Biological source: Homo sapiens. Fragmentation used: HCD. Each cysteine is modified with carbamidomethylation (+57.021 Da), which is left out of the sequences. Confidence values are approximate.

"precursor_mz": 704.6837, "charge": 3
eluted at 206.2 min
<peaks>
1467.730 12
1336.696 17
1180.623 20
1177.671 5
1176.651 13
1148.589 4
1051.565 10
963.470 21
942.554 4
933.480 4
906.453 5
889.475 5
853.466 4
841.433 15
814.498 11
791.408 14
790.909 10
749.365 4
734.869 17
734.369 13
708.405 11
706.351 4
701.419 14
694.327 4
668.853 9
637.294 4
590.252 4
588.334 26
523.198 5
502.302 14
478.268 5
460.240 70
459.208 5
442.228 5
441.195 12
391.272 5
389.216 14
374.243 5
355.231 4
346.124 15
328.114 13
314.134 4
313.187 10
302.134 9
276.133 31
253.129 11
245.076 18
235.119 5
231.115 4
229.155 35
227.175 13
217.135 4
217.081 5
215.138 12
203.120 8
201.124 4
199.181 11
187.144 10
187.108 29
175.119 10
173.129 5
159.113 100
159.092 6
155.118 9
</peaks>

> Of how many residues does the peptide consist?
Number of residues: 18.

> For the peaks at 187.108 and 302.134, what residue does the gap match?
The gap is 115.026, which matches aspartate (D), residue mass 115.027.

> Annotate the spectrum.
- 159.113: a2
- 187.108: b2
- 187.144: int. TL-CO
- 199.181: int. IL-CO
- 215.138: int. TL
- 217.081: int. SE
- 227.175: int. IL
- 245.076: int. DE
- 276.133: int. FQ
- 302.134: b3
- 313.187: int. KPS
- 314.134: int. PSE
- 328.114: int. DET-H2O
- 346.124: int. DET
- 355.231: int. QIL
- 389.216: int. FQI
- 442.228: y4-H2O
- 459.208: int. DETL
- 460.240: y4
- 502.302: int. FQIL
- 523.198: int. CSFQ
- 588.334: y5
- 668.853: y11++
- 701.419: y6
- 734.369: y12++
- 734.869: y12++ isotope
- 790.909: y13++
- 791.408: y13++ isotope
- 814.498: y7
- 841.433: y14++
- 942.554: y8
- 963.470: y16++
- 1176.651: y10
- 1336.696: y11
- 1467.730: y12

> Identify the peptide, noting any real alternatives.
1. SVDETLMCSFQILKPSEK: secure

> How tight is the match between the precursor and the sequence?
That is an error of +0.7 ppm, since the calculated m/z is 704.6832.

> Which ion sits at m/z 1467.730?
The signal at m/z 1467.730 is annotated y12: the last 12 residues (MCSFQILKPSEK), charge 1+.